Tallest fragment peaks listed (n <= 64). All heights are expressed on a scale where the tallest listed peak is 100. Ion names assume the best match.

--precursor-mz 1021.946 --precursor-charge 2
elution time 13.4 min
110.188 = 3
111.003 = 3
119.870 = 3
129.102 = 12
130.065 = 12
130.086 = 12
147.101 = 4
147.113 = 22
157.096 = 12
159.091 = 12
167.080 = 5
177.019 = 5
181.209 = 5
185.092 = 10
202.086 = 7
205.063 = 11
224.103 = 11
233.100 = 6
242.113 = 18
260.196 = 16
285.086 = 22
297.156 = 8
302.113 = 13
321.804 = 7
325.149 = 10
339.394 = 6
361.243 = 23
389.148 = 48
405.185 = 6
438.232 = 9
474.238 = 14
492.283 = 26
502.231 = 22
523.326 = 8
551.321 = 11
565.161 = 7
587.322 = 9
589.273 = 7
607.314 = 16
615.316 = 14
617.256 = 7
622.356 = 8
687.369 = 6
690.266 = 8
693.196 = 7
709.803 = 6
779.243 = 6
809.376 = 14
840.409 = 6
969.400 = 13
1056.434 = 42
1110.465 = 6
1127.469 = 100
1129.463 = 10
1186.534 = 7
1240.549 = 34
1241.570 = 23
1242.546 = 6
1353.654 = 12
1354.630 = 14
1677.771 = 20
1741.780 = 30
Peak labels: 147.113 -> y1 | 260.196 -> y2 | 361.243 -> y3 | 492.283 -> y4 | 607.314 -> y5 | 809.376 -> y7 | 969.400 -> y8 | 1056.434 -> y9 | 1127.469 -> y10 | 1240.549 -> y11 | 1353.654 -> y12 | 1741.780 -> y16 | 302.113 -> b2 | 129.102 -> y1-H2O | 130.086 -> y1-NH3 | 1677.771 -> y16-CH4SO | 157.096 -> int. PS-CO | 167.080 -> int. PS-H2O | 185.092 -> int. PS | 205.063 -> int. GM[Oxidation] | 224.103 -> int. PSG-H2O | 242.113 -> int. PSG | 389.148 -> int. PSGM[Oxidation] | 502.231 -> int. PSGM[Oxidation]L | 615.316 -> int. PSGM[Oxidation]LL | 159.091 -> immonium W
Rank 1: WDPSGM[Oxidation]LLASC[Carbamidomethyl]SDDMTLK 99%
Mods: oxidation on M6 and carbamidomethylation on C11 | Formula: C85H135N21O31S3 | Matched intensity: 66% | Backbone bonds with an ion: 12 of 17 | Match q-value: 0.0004 | Precursor neutral mass: 2041.877 Da | Residues whose order the peaks leave open: W1-D2, P3-M6, S12-D13

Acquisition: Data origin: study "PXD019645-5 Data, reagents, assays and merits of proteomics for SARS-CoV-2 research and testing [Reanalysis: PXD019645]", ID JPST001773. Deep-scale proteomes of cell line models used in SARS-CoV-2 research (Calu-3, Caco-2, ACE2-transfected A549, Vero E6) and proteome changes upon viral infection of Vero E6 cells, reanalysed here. The digest was prepared with trypsin. Analysis was carried out on Orbitrap Fusion Lumos.